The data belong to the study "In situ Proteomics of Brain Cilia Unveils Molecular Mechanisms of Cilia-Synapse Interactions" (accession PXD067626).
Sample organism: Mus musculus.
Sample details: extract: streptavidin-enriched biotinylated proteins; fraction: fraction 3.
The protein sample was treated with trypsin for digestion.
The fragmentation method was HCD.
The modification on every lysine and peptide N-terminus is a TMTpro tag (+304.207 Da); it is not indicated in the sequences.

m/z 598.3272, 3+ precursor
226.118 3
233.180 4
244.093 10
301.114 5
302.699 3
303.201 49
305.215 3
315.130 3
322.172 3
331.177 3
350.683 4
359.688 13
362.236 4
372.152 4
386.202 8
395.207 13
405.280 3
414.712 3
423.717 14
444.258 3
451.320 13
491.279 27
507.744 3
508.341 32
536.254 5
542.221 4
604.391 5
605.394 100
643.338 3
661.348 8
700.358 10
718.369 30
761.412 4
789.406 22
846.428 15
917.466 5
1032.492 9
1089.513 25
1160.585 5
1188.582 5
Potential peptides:
1. GEP[Oxidation]GGAGADGVPGK 75%
Precursor neutral mass: 1791.960 Da
Explained peaks:
m/z 451.32: y1
m/z 508.34: y2
m/z 605.39: y3
m/z 303.20: y3 2+
m/z 362.24: b1
m/z 491.28: b2
m/z 661.35: b4
m/z 718.37: b5
m/z 789.41: b6
m/z 846.43: b7
m/z 917.47: b8
m/z 1032.49: b9
m/z 1089.51: b10
m/z 1188.58: b11
m/z 643.34: b4-H2O
m/z 700.36: b5-H2O
m/z 761.41: a6
m/z 1160.59: a11
m/z 244.09: GAD internal
m/z 301.11: GADG internal
m/z 315.13: AGAD internal
m/z 305.22: whole tag